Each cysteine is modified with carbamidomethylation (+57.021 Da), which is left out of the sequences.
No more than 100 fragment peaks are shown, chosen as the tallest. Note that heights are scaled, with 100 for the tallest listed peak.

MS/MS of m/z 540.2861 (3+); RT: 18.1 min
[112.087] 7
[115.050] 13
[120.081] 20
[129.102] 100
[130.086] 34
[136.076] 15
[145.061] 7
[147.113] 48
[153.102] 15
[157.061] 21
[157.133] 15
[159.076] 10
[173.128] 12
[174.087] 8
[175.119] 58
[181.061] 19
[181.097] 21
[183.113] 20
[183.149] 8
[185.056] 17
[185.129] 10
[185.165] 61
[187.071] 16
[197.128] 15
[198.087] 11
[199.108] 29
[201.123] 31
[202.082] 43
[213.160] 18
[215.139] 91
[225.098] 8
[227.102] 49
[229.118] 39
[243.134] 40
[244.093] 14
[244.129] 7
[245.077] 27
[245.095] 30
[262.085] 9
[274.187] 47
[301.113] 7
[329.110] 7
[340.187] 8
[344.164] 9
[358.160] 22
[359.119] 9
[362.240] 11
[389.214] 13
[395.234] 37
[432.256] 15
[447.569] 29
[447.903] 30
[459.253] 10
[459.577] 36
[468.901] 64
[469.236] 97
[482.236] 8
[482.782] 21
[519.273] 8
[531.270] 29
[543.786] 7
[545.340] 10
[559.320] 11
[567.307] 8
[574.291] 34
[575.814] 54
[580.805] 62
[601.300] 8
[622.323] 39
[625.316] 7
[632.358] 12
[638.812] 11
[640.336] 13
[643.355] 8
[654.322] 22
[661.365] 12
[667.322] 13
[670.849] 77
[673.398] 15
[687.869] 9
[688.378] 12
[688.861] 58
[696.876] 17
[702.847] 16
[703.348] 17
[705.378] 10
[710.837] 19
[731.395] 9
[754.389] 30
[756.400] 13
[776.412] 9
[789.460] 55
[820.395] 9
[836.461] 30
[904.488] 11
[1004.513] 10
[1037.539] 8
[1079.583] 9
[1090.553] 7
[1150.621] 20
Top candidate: LEPEIQEFRDSKK - very strong
PTMs: none | Monoisotopic mass: 1617.8362 Da | Precursor error: +0.1 ppm | Matched intensity: 25% | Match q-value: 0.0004 | Source protein: Heme uptake and utilization protein HuvZ (huvZ, B6EN22) | Species: Aliivibrio salmonicida
Assigned peaks:
- 112.09: imm(R-NH3)
- 120.08: imm(F)
- 129.10: y1-H2O
- 130.09: y1-NH3
- 147.11: y1
- 215.14: a2
- 243.13: b2
- 340.19: b3
- 362.24: y3
- 459.25: y4-H2O
- 459.58: y11(3+)
- 519.27: y8(2+)
- 567.31: y9-NH3(2+)
- 575.81: y9(2+)
- 640.34: y10(2+)
- 688.86: y11(2+)
- 1037.54: y8
- 1150.62: y9

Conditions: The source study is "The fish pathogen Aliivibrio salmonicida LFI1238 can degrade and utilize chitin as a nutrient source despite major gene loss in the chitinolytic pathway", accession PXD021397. Sample species: Aliivibrio salmonicida LFI1238. Conditions of this sample: strain: LFI1238; medium: minimal medium with 1% beta-chitin as sole carbon source; time: mid-exponential phase. The protease used was trypsin. Fragment spectra were generated by HCD and measured on Q Exactive.